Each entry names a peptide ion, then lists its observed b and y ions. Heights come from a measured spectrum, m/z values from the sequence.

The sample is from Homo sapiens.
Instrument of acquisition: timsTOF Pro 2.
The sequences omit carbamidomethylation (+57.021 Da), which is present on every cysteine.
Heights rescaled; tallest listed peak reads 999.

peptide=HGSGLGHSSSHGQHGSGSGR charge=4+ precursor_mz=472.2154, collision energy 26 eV
pico m/z 454.20, int. 999 "b10 2+"
pico m/z 463.23, int. 386 "y5"
pico m/z 509.25, int. 186 "b6"
pico m/z 520.25, int. 492 "y6"
pico m/z 615.27, int. 256 "b13 2+"
pico m/z 657.31, int. 389 "y7"
pico m/z 774.36, int. 469 "y16 2+"
pico m/z 785.36, int. 203 "y8"

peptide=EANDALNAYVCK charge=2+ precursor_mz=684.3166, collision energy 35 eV
pico m/z 307.14, int. 992 "y2"
pico m/z 406.21, int. 880 "y3"
pico m/z 569.28, int. 946 "y4"
pico m/z 614.28, int. 205 "b6"
pico m/z 640.31, int. 840 "y5"
pico m/z 754.36, int. 999 "y6"
pico m/z 799.36, int. 715 "b8"
pico m/z 867.44, int. 635 "y7"
pico m/z 938.48, int. 635 "y8"
pico m/z 1053.50, int. 860 "y9"
pico m/z 1167.55, int. 337 "y10"

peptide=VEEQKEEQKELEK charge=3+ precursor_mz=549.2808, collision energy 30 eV
pico m/z 387.72, int. 999 "y6 2+"
pico m/z 389.24, int. 530 "y3"
pico m/z 452.24, int. 380 "y7 2+"
pico m/z 580.81, int. 583 "y9 2+"
pico m/z 644.84, int. 769 "y10 2+"
pico m/z 709.36, int. 645 "y11 2+"
pico m/z 743.36, int. 513 "b6"
pico m/z 750.36, int. 615 "b12 2+"
pico m/z 773.88, int. 893 "y12 2+"
pico m/z 774.44, int. 849 "y6"
pico m/z 872.40, int. 433 "b7"
pico m/z 903.48, int. 442 "y7"

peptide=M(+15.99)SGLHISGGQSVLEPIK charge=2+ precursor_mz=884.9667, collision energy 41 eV
pico m/z 357.25, int. 843 "y3"
pico m/z 486.29, int. 655 "y4"
pico m/z 542.24, int. 897 "b5"
pico m/z 599.38, int. 714 "y5"
pico m/z 655.32, int. 532 "b6"
pico m/z 742.36, int. 585 "b7"
pico m/z 799.38, int. 806 "b8"
pico m/z 970.56, int. 193 "y9"
pico m/z 984.46, int. 537 "b10"
pico m/z 1027.58, int. 145 "y10"
pico m/z 1071.49, int. 354 "b11"
pico m/z 1114.61, int. 999 "y11"

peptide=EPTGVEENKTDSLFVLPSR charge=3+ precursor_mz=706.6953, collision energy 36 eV
pico m/z 359.20, int. 941 "y3"
pico m/z 472.29, int. 856 "y4"
pico m/z 484.24, int. 430 "b5"
pico m/z 492.74, int. 596 "b9 2+"
pico m/z 543.26, int. 605 "b10 2+"
pico m/z 571.36, int. 896 "y5"
pico m/z 688.88, int. 564 "y12 2+"
pico m/z 718.42, int. 999 "y6"
pico m/z 753.40, int. 538 "y13 2+"
pico m/z 817.92, int. 461 "y14 2+"
pico m/z 831.51, int. 519 "y7"
pico m/z 867.46, int. 811 "y15 2+"
pico m/z 895.97, int. 663 "y16 2+"
pico m/z 918.54, int. 246 "y8"
pico m/z 946.49, int. 627 "y17 2+"
pico m/z 972.48, int. 556 "b18 2+"
pico m/z 1033.57, int. 385 "y9"
pico m/z 1134.62, int. 305 "y10"

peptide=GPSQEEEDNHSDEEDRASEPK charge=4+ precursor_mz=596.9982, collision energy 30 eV
pico m/z 370.17, int. 606 "b4"
pico m/z 401.71, int. 999 "y7 2+"
pico m/z 460.24, int. 500 "y4"
pico m/z 530.75, int. 657 "y9 2+"
pico m/z 631.78, int. 719 "y11 2+"
pico m/z 700.31, int. 129 "y12 2+"
pico m/z 814.84, int. 634 "y14 2+"
pico m/z 986.37, int. 780 "b9"
pico m/z 1008.41, int. 674 "y17 2+"
pico m/z 1060.49, int. 258 "y9"

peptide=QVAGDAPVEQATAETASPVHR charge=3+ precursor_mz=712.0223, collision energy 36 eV
pico m/z 299.17, int. 588 "b3"
pico m/z 312.18, int. 681 "y2"
pico m/z 471.22, int. 355 "b5"
pico m/z 508.30, int. 490 "y4"
pico m/z 534.78, int. 625 "y10 2+"
pico m/z 542.26, int. 588 "b6"
pico m/z 595.33, int. 509 "y5"
pico m/z 666.37, int. 952 "y6"
pico m/z 738.38, int. 383 "b8"
pico m/z 767.42, int. 350 "y7"
pico m/z 796.90, int. 812 "y15 2+"
pico m/z 832.42, int. 616 "y16 2+"
pico m/z 867.42, int. 47 "b9"
pico m/z 896.46, int. 999 "y8"
pico m/z 918.45, int. 481 "y18 2+"
pico m/z 953.97, int. 878 "y19 2+"
pico m/z 967.50, int. 177 "y9"
pico m/z 1068.54, int. 355 "y10"
pico m/z 1139.58, int. 397 "y11"
pico m/z 1267.64, int. 294 "y12"